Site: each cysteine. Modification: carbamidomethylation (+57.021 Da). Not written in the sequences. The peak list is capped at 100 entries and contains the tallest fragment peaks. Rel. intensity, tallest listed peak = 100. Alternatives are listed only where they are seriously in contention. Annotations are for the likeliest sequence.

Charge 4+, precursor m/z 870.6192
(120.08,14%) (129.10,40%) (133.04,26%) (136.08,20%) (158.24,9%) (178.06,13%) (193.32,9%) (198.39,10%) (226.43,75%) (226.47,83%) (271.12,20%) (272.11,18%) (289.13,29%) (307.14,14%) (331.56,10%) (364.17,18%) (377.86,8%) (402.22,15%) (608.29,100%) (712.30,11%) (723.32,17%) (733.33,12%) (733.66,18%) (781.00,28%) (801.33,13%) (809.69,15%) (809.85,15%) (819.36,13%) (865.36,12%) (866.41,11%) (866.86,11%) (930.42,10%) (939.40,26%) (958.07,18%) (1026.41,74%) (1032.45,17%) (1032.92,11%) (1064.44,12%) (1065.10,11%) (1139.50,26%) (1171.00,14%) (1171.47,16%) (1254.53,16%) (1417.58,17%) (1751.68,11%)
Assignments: 120.08 = F immonium, 129.10 = y1-18, 133.04 = a1, 136.08 = Y immonium, 271.12 = b2-18, 272.11 = b2-17, 289.13 = b2, 307.14 = y2, 364.17 = y3, 402.22 = b3, 608.29 = y5, 712.30 = b12-18^2, 723.32 = y6, 781.00 = b19^3, 801.33 = b13^2, 866.86 = y15-18^2, 930.42 = b8, 939.40 = y8, 958.07 = b24^3, 1026.41 = y9, 1064.44 = y27^3, 1139.50 = y10, 1171.00 = b19^2, 1254.53 = y11, 1417.58 = y12
Shortlist:
* CKLNVEGEHCDVCKEGFYDLSSEDPFGCK	0.90
Formula: C146H219N39O52S4 | Calculated mass: 3478.4574 Da | Error: -2.8 ppm | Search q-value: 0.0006 | Protein's organism: Homo sapiens | Observed mass: 3478.448 Da | Stretches of unproven order: C1-K2, N4-E8, H9-C13, K14-F17, S22-E23, P25-F26, C28-K29

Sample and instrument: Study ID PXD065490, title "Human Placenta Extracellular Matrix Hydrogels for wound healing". The sample derives from Homo sapiens. Experimental condition: material: decellularized placental extracellular matrix. enzyme=trypsin. Measured on Orbitrap Exploris 480.